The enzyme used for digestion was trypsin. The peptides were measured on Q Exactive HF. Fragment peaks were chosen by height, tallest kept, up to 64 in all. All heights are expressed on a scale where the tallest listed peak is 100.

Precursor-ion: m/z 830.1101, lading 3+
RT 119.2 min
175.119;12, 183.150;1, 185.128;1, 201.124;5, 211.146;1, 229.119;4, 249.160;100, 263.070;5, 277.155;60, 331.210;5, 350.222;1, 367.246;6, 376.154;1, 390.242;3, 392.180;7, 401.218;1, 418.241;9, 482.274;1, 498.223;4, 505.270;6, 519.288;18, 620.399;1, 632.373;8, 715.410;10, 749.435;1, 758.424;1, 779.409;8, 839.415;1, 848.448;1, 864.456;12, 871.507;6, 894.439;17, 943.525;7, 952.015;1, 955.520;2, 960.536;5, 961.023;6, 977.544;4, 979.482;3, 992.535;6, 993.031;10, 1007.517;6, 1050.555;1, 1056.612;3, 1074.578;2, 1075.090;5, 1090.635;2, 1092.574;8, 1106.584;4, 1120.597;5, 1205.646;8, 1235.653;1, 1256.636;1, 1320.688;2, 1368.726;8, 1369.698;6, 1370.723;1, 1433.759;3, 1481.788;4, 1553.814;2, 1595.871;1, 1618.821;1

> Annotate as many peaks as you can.
175.119 is y1; 183.150 is internal-PL-CO; 201.124 is internal-LD-CO; 211.146 is internal-PL; 229.119 is internal-LD; 249.160 is a2; 263.070 is internal-DM(+15.99); 277.155 is b2; 331.210 is y3; 367.246 is internal-PLR; 376.154 is internal-LDM(+15.99); 390.242 is b3; 392.180 is internal-YLD; 401.218 is y4-NH3; 418.241 is y4; 482.274 is internal-DPLR; 498.223 is internal-PGVED; 505.270 is b4; 519.288 is y5; 632.373 is y6; 715.410 is b6; 779.409 is y7; 871.507 is b7; 894.439 is y8; 943.525 is y9-CH4SO; 960.536 is y18-CH4SO++; 992.535 is y18++; 993.031 is y18++ isotope; 1007.517 is y9; 1056.612 is y10-CH4SO; 1106.584 is y20++; 1120.597 is y10; 1235.653 is y11; 1368.726 is b12; 1481.788 is b13; 1553.814 is y15-CH4SO

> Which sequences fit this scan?
IYLDPLRPGVEDLLDM(+15.99)ITSGVR [firm]